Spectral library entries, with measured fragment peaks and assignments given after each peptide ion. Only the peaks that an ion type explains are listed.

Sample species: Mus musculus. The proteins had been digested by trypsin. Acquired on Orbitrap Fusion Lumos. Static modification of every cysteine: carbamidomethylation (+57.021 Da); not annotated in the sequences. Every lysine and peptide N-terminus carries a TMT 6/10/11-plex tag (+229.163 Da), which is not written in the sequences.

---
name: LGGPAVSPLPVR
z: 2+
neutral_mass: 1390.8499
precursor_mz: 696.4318
mz: [169.133, 175.119, 197.128, 230.170, 257.160, 283.140, 315.259, 343.254, 354.213, 371.240, 372.281, 397.243, 400.276, 457.297, 564.352, 581.377, 597.393, 625.388, 668.412, 724.456, 793.478, 811.488, 935.569, 992.589, 993.629, 1021.624, 1049.612]
h: [0.085, 0.292, 0.077, 1.000, 0.056, 0.065, 0.291, 0.299, 0.539, 0.146, 0.063, 0.071, 0.196, 0.179, 0.056, 0.171, 0.073, 0.284, 0.122, 0.314, 0.117, 0.493, 0.160, 0.161, 0.119, 0.242, 0.597]
ann: ["PV-CO internal", "y1+", "PV internal", "whole tag", "y2-NH3+", "GGPA internal", "a1+", "b1+", "y3-NH3+", "y3+", "a2+", "VSPL internal", "b2+", "b3+", "y5-NH3+", "y5+", "a5+", "b5+", "y6+", "b6+", "b7-H2O+", "b7+", "y9+", "y10+", "a9+", "b9+", "y11+"]
Estimated probability: 0.99

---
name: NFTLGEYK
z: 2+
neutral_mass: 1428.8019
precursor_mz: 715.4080
mz: [120.081, 136.076, 230.170, 316.218, 344.213, 376.275, 463.286, 491.281, 539.339, 564.334, 574.319, 592.329, 650.369, 668.381, 677.419, 687.401, 705.413, 725.402, 762.434, 838.486, 863.482, 891.476, 921.523, 939.533, 1026.545, 1054.541, 1086.603]
h: [0.024, 0.019, 1.000, 0.136, 0.472, 0.303, 0.266, 0.311, 0.428, 0.113, 0.081, 0.505, 0.022, 0.110, 0.060, 0.060, 0.194, 0.516, 0.171, 0.254, 0.136, 0.346, 0.029, 0.244, 0.040, 0.122, 0.183]
ann: ["Imm-F", "Imm-Y", "whole tag", "a1+", "b1+", "y1+", "a2+", "b2+", "y2+", "a3+", "b3-H2O+", "b3+", "y3-H2O+", "y3+", "a4+", "b4-H2O+", "b4+", "y4+", "b5+", "y5+", "a6+", "b6+", "y6-H2O+", "y6+", "a7+", "b7+", "y7+"]
Estimated probability: 0.99

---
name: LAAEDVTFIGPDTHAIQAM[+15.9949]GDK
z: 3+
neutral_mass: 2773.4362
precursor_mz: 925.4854
mz: [110.071, 120.081, 209.103, 213.087, 230.170, 239.114, 270.108, 310.150, 314.135, 315.259, 343.254, 371.154, 376.275, 414.291, 451.192, 485.328, 491.302, 522.230, 548.324, 614.371, 631.360, 695.360, 702.398, 729.398, 766.396, 828.466, 830.456, 894.452, 901.519, 911.503, 929.514, 943.541, 1007.539, 1014.578, 1048.589, 1058.573, 1076.583, 1189.667, 1246.687, 1458.765, 1464.761, 1668.879, 1696.874, 1767.912]
h: [0.311, 0.213, 0.089, 0.101, 0.764, 0.143, 0.109, 0.134, 0.068, 0.143, 0.238, 0.070, 0.628, 0.186, 0.059, 0.164, 0.095, 0.078, 0.240, 0.186, 0.218, 0.053, 0.300, 1.000, 0.082, 0.346, 0.241, 0.111, 0.086, 0.396, 0.609, 0.316, 0.078, 0.274, 0.097, 0.240, 0.320, 0.342, 0.196, 0.077, 0.059, 0.079, 0.135, 0.162]
ann: ["Imm-H", "Imm-F", "HA internal", "PD internal", "whole tag", "TH internal", "GPD internal", "THA internal", "PDT internal", "a1+", "b1+", "GPDT internal", "y1+", "b2+", "PDTH internal", "b3+", "y2+", "PDTHA internal", "y3+", "b4+", "y4-CH4SO+", "y4+", "y5-CH4SO+", "b5+", "y5+", "b6+", "y6-CH4SO+", "y6+", "a7+", "b7-H2O+", "b7+", "y7-CH4SO+", "y7+", "y8-CH4SO+", "a8+", "b8-H2O+", "b8+", "b9+", "b10+", "b12+", "y12-CH4SO+", "a14+", "b14+", "b15+"]
Estimated probability: 0.99

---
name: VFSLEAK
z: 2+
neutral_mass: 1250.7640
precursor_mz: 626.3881
mz: [120.080, 230.170, 301.243, 329.238, 376.275, 447.312, 476.307, 558.346, 563.338, 576.355, 617.382, 648.427, 658.411, 676.423, 689.440, 776.471, 805.466, 876.503, 923.539]
h: [0.066, 1.000, 0.267, 0.297, 0.303, 0.237, 0.148, 0.031, 0.171, 0.118, 0.058, 0.045, 0.041, 0.098, 0.084, 0.171, 0.183, 0.097, 0.295]
ann: ["Imm-F", "whole tag", "a1+", "b1+", "y1+", "y2+", "b2+", "y3-H2O+", "b3+", "y3+", "p-H2O++", "a4+", "b4-H2O+", "b4+", "y4+", "y5+", "b5+", "b6+", "y6+"]
Estimated probability: 0.99

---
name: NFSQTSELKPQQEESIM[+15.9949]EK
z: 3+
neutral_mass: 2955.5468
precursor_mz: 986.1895
mz: [230.170, 316.218, 344.212, 376.275, 463.288, 491.282, 505.315, 578.311, 588.356, 612.263, 706.371, 788.472, 807.420, 894.451, 917.514, 995.499, 1023.493, 1096.571, 1136.579, 1493.834, 2305.205]
h: [1.000, 0.097, 0.326, 0.254, 0.104, 0.168, 0.079, 0.074, 0.295, 0.067, 0.129, 0.181, 0.099, 0.078, 0.087, 0.102, 0.270, 0.100, 0.172, 0.503, 0.091]
ann: ["whole tag", "a1+", "b1+", "y1+", "a2+", "b2+", "y2+", "b3+", "y3-CH4SO+", "PQQEE internal", "b4+", "y5-CH4SO+", "b5+", "b6+", "y6-CH4SO+", "a7+", "b7+", "b15++", "b8+", "b9+", "b16+"]
Estimated probability: 0.99

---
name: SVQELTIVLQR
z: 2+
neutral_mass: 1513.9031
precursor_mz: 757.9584
mz: [158.092, 175.119, 230.170, 258.108, 286.150, 289.207, 303.177, 317.202, 388.276, 399.234, 416.269, 544.329, 628.415, 645.378, 673.372, 729.464, 748.955, 786.456, 842.547, 869.494, 887.504, 971.588, 982.580, 1000.588, 1099.653, 1198.719]
h: [0.086, 0.463, 1.000, 0.070, 0.189, 0.198, 0.080, 0.463, 0.201, 0.168, 0.251, 0.317, 0.086, 0.195, 0.430, 0.087, 0.088, 0.275, 0.181, 0.324, 0.644, 0.197, 0.162, 0.222, 0.440, 0.271]
ann: ["y1-NH3+", "y1+", "whole tag", "QE internal", "y2-NH3+", "a1+", "y2+", "b1+", "a2+", "y3-NH3+", "b2+", "b3+", "y5+", "a4+", "b4+", "y6+", "p-H2O++", "b5+", "y7+", "b6-H2O+", "b6+", "y8+", "b7-H2O+", "b7+", "b8+", "y10+"]
Estimated probability: 0.99